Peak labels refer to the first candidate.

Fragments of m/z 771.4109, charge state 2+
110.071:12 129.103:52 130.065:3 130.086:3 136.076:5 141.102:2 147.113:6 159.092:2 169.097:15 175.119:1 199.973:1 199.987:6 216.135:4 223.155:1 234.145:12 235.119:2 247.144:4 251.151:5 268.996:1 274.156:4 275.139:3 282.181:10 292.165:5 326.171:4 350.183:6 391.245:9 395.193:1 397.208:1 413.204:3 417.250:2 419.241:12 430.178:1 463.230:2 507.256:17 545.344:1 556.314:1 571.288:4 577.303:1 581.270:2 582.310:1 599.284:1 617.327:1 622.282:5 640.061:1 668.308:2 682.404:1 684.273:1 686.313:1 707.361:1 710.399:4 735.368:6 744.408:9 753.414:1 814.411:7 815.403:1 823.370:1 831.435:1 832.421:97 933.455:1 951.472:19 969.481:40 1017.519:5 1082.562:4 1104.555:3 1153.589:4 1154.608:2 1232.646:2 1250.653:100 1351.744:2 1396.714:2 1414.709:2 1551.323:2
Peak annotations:
147.113 y1 +K
234.145 y2 +S
507.256 y4 +SW
622.282 y5 +D
735.368 y6 +L
832.421 y7 +P
969.481 y8 +H
1082.562 y9 +I
577.303 y10 2+ +A
1250.653 y11 +P
707.361 y12 2+ +Y
292.165 b2 +KY
710.399 b6
129.103 y1-H2O
130.086 y1-NH3
216.135 y2-H2O
814.411 y7-H2O
951.472 y8-H2O
1232.646 y11-H2O
274.156 b2-H2O
275.139 b2-NH3
556.314 b5-NH3
682.404 a6
141.102 PA-CO internal
169.097 PA internal
223.155 IH-CO internal
235.119 HP internal
251.151 IH internal
282.181 PAI internal
326.171 PLD internal
413.204 PLDS internal
419.241 PAIH internal
463.230 HPLD internal
599.284 PLDSW internal
686.313 PLDSWS internal
110.071 imm(H)
136.076 imm(Y)
159.092 imm(W)
Possible peptides: {"KYPAIHPLDSWSK": "99%"}
Formula: C73H108N18O19; Precursor error: +2.2 ppm; Explained intensity: 84%; Cleavages seen: 11 of 12; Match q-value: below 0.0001; Observed mass: 1540.807 Da; Stretches of unproven order: S10-W11

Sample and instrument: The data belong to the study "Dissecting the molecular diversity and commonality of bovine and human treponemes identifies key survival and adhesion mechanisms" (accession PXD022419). Experimental condition: organism: Treponema phagedenis; material: cell pellet. Digestion: trypsin. MS/MS acquired on Q Exactive.